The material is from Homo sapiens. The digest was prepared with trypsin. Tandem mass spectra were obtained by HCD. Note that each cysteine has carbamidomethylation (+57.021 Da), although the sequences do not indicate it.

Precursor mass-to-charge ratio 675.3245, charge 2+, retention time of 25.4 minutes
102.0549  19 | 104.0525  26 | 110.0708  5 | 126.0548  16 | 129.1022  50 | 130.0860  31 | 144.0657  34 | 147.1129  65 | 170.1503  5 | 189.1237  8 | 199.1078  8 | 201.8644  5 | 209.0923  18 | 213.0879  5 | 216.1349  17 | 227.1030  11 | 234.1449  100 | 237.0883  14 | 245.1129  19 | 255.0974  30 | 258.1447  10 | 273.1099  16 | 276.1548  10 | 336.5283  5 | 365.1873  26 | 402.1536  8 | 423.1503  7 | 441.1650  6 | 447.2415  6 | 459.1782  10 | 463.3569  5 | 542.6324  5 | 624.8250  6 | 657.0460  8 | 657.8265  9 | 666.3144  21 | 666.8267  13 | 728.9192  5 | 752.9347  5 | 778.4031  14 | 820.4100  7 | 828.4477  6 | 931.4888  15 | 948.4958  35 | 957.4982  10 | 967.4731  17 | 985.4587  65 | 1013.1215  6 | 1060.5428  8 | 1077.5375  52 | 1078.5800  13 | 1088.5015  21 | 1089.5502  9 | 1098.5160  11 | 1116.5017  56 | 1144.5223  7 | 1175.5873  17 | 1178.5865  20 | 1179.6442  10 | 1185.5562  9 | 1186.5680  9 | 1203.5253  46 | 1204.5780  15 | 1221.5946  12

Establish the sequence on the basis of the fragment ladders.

With m/z 675.3245 and charge 2+, the precursor has a neutral mass of 1348.634 Da.

y fragments, read from the C-terminus, starting with one water and one proton (19.018):
y1 147.1129: +128.0951 = K
y2 234.1449: +87.0320 = S
y3 365.1873: +131.0424 = M
y 948.4958: +583.3085 = an unresolved gap
y 1077.5375: +129.0417 = E
y 1178.5865: +101.0490 = T
Subtract the last y ion from the whole peptide (MH+): 171.06 = a gap, perhaps G + N

b-ion series, N-terminus onward, starting at 1.007 (a proton):
b 273.1099: +272.1026 = an unresolved gap
b 402.1536: +129.0437 = E
b 459.1782: +57.0246 = G
b 985.4587: +526.2805 = an unresolved gap
b 1116.5017: +131.0430 = M
b 1203.5253: +87.0236 = S
From: last b ion; to: whole peptide (MH+ - H2O); difference: 128.11 = K

These steps get as far as (171.06 Da)TEG(526.2805 Da)MSK, leaving the gaps open.

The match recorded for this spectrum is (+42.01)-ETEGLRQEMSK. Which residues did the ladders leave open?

Gap 171.06 -> (+42.01)-E (171.053)
Gap 526.2805 -> LRQE (526.286)
Calculated mass 1348.629 Da; observed 1348.634 Da.

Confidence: very strong
Peak annotations: 102.0549 immonium E, 104.0525 immonium M, 129.1022 y1-H2O, 130.0860 y1-NH3, 144.0657 a1, 147.1129 y1, 216.1349 y2-H2O, 234.1449 y2, 245.1129 a2, 255.0974 b2-H2O, 273.1099 b2, 365.1873 y3, 402.1536 b3, 441.1650 b4-H2O, 459.1782 b4, 666.3144 p-H2O^2, 948.4958 y8, 985.4587 b8, 1077.5375 y9, 1088.5015 a9, 1116.5017 b9, 1178.5865 y10, 1203.5253 b10